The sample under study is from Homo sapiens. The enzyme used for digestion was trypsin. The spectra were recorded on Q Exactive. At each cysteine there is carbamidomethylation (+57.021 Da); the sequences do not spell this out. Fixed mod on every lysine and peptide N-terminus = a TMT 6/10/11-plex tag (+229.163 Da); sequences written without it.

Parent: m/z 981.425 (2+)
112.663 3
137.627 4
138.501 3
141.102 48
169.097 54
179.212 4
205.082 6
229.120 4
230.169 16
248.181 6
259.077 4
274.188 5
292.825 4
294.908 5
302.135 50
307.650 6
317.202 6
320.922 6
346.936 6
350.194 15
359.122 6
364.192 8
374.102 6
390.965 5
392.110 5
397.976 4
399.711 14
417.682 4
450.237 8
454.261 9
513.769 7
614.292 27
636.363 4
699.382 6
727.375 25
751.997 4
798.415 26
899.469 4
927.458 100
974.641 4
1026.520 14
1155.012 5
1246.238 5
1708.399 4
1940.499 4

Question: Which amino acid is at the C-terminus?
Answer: Aspartate, i.e. D.

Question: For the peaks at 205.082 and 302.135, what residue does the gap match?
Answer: Observed 97.053, residue mass 97.053, matched to proline (P).

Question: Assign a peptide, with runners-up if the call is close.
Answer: SHCIAEVENDEM[+15.9949]PAD
Est. probability: 0.99

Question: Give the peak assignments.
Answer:
- 141.102: internal PA-CO
- 169.097: internal PA
- 205.082: y2
- 229.120: internal EV
- 230.169: cleaved tag
- 302.135: y3
- 317.202: b1
- 359.122: internal END
- 374.102: internal DEM[+15.9949]-H2O
- 392.110: internal DEM[+15.9949]
- 454.261: b2
- 513.769: b7^2
- 614.292: b3
- 699.382: a4
- 727.375: b4
- 798.415: b5
- 927.458: b6
- 1026.520: b7

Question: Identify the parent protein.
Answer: Albumin (ALB, P02768), residues 311 to 325.

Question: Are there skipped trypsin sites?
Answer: There are none.

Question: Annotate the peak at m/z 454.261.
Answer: Ion: b2. m/z: 454.261. Corresponds to the first 2 residues (SH), charge 1+.